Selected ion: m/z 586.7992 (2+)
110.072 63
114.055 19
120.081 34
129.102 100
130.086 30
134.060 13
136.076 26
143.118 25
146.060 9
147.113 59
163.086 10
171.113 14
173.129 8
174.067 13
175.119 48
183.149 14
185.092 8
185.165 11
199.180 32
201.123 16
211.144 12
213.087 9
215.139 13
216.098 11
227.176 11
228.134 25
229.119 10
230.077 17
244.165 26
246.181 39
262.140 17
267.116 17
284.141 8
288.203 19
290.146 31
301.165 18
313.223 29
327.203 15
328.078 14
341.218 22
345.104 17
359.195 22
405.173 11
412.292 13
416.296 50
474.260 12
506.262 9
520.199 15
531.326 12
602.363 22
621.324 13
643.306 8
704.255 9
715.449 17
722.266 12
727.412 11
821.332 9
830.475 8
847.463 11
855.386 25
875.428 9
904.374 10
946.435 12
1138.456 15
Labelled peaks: 147.11 y1, 416.30 y3, 531.33 y4, 602.36 y5, 715.45 y6, 830.48 y7, 114.06 b1, 129.10 y1-H2O, 130.09 y1-NH3
Putative peptide: (+42.01)-ADNDLADLRK 99%
Modified residues: acetylation on the N-terminus
Theoretical neutral mass: 1171.5833 Da
Matched intensity: 25%
Cleavages seen: 7 of 9
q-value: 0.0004
Species: Spodoptera frugiperda

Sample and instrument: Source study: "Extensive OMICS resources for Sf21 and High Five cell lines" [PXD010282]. The study's record names Spodoptera frugiperda and Trichoplusia ni. Sample details: strain: Sf21; material: cells; extract: tryptic peptides, high pH reversed-phase prefractionated; method: MaxQuant Andromeda peak list, HCD FTMS. Enzyme: trypsin. Fragment m/z values are singly charged equivalents where a charge could be assigned, and as recorded otherwise.